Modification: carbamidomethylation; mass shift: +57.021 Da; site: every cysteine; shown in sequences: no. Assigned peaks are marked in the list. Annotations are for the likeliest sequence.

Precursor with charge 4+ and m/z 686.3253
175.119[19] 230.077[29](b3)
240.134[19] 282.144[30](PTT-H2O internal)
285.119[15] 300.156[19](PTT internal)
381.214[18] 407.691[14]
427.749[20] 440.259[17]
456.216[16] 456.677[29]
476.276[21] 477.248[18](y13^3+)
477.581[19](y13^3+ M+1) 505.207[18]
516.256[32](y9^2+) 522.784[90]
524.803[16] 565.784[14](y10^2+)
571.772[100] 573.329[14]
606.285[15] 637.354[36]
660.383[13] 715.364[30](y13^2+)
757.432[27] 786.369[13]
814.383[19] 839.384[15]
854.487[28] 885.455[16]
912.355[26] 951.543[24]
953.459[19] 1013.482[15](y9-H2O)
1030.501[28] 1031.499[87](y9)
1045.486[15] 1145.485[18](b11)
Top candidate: GGDMSEEKPVDPAPTTVPDGEN[+0.9840]KKDK
How sure: 0.45
Observed mass: 2741.272 Da

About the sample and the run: Sample from Mus musculus. Sample details: strain: C57; material: sensorimotor cortex homogenate; treatment: alpha-synuclein preformed fibrils; time: 3 months post-injection; extract: phosphopeptide enrichment (PolyMAC). The proteins were cleaved with trypsin. MS/MS on Orbitrap Fusion Lumos, fragmentation by HCD.